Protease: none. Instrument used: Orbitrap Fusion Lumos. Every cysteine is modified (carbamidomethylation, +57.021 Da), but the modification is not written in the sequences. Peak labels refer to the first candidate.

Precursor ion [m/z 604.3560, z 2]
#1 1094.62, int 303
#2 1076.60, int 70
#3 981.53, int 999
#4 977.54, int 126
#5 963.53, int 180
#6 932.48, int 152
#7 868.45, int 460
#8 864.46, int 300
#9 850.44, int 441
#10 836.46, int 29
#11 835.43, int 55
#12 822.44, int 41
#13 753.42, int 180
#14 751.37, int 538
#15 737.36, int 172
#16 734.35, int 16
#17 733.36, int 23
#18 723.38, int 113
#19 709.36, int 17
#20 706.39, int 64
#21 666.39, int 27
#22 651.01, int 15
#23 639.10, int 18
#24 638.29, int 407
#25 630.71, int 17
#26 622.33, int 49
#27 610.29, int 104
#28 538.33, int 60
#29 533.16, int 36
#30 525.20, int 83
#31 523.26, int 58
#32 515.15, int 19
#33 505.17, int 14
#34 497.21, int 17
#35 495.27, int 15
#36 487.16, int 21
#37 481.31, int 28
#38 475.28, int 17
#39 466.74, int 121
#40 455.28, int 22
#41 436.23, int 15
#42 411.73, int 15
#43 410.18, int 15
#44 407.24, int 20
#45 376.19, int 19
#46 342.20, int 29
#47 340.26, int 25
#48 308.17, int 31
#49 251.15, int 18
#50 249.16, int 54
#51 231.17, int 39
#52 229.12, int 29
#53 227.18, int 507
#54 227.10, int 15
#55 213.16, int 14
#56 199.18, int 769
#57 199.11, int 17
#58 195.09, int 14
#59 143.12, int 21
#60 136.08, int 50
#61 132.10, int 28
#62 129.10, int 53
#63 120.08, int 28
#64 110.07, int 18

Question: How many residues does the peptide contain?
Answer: The peptide has 11 residues.

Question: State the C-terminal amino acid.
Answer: L/I = leucine or isoleucine.

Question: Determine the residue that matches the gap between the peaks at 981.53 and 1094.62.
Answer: The separation is 113.09, consistent with leucine or isoleucine (L/I) at residue mass 113.08.

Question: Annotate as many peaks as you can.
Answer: 132.10: y1 +L, 231.17: y2 +V, 481.31: y4 +HI, 538.33: y5 +G, 666.39: y6 +Q, 753.42: y7 +S, 868.45: y8 +D, 981.53: y9 +L, 1094.62: y10 +L, 227.18: b2 +IL, 340.26: b3 +L, 455.28: b4 +D, 864.46: b8, 977.54: b9 +I, 1076.60: b10 +V, 213.16: y2-18, 850.44: y8-18, 963.53: y9-18, 199.18: a2, 836.46: a8, 195.09: internal GH, 229.12: internal LD, 251.15: internal HI, 308.17: internal GHI, 342.20: internal LLD, 407.24: internal GHIV, 410.18: internal SQGH, 436.23: internal QGHI, 110.07: immonium H

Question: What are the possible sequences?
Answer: ILLDSQGHIVL
Estimated probability: 99%

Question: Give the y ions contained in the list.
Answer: y1, y2, y4, y5, y6, y7, y8, y9 and y10.

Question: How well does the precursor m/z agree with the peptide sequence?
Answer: The error is +0.2 ppm relative to the theoretical m/z of 604.3559.